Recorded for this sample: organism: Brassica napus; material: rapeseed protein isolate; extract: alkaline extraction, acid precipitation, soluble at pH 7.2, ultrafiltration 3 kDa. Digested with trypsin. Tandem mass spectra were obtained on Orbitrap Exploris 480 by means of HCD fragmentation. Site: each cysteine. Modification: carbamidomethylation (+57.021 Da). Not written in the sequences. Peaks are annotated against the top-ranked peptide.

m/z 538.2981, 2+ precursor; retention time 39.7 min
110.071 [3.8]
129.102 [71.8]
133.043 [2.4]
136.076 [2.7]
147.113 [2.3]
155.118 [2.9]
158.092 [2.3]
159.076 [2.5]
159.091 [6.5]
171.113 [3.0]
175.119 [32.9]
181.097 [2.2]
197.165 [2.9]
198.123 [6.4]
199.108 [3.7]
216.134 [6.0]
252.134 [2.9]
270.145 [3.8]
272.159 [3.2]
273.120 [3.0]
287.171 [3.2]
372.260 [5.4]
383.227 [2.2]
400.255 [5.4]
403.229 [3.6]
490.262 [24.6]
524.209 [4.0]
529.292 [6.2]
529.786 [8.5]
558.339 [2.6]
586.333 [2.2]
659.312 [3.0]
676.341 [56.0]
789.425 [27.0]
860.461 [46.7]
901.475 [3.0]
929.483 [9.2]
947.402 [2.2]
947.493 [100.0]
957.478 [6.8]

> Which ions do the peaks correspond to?
175.12 y1+; 403.23 y3+; 490.26 y4+; 676.34 y5+; 789.43 y6+; 860.46 y7+; 947.49 y8+; 216.13 b2+; 287.17 b3+; 400.26 b4+; 586.33 b5+; 901.48 b8+; 158.09 y1-NH3+; 273.12 y2-NH3+; 659.31 y5-NH3+; 929.48 y8-H2O+; 198.12 b2-H2O+; 199.11 b2-NH3+; 270.15 b3-NH3+; 383.23 b4-NH3+; 372.26 a4+; 558.34 a5+; 529.29 precursor-H2O++; 529.79 precursor-NH3++; 159.08 internal SA; 272.16 internal SAL; 159.09 W immonium

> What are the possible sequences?
KSALWSLDR (0.99)

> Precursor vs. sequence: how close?
-0.5 ppm, based on a calculated m/z of 538.2984.

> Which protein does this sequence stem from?
Cupin type-1 domain-containing protein (HID58_056480, A0ABQ8APP6, Brassica napus), residues 416 to 424; it is shared, with other genes numbering 2.

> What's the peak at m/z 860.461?
Ion: y7+. m/z: 860.461. Corresponds to the last 7 residues (ALWSLDR), charge 1+.